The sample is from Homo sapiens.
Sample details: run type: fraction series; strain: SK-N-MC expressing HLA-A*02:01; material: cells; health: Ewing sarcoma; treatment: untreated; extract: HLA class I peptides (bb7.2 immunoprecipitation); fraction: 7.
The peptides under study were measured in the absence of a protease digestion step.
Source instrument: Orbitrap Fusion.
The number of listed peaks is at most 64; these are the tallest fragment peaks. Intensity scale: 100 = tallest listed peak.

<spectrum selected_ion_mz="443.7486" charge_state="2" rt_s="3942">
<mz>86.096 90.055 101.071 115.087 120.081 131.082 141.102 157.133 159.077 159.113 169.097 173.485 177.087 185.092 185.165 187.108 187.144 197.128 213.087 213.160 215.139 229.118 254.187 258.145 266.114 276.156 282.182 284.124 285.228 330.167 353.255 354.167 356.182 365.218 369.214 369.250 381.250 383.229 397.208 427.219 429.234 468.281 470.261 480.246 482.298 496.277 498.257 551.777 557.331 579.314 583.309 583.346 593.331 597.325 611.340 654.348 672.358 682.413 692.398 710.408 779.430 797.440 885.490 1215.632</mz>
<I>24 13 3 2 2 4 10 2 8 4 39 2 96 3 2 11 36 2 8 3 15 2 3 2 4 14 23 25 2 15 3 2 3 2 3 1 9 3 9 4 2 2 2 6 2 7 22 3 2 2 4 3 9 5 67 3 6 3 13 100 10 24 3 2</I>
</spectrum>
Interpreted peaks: 86.10 is imm L/I, 90.06 is y1, 141.10 is internal PA-CO, 159.08 is y2-H2O, 159.11 is internal VS-CO, 169.10 is internal PA, 177.09 is y2, 185.09 is internal DP-CO, 185.17 is internal IV-CO, 187.11 is internal VS, 187.14 is a2, 197.13 is b2-H2O, 213.09 is internal DP, 213.16 is internal IV, 215.14 is b2, 229.12 is internal LD, 258.15 is y3-H2O, 276.16 is y3, 282.18 is internal PAI, 284.12 is internal DPA, 330.17 is b3, 381.25 is internal PAIV, 397.21 is internal LDPA, 427.22 is b4, 468.28 is internal PAIVS, 470.26 is a5, 480.25 is b5-H2O, 498.26 is b5, 557.33 is y6, 583.35 is a6, 593.33 is b6-H2O, 611.34 is b6, 654.35 is y7-H2O, 672.36 is y7, 682.41 is a7, 692.40 is b7-H2O, 710.41 is b7, 779.43 is b8-H2O, 797.44 is b8
Suggested sequence: TLDPAIVSA
Conf.: near certain
Modified residues: none | Elemental formula: C39H67N9O14 | Calculated mass: 885.4807 Da | Explained intensity: 90% | Bonds covered: 7 of 8 | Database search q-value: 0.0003 | Source protein: Caprin-1 (CAPRIN1, Q14444) | Species: Homo sapiens | Order taken from the database: T1-L2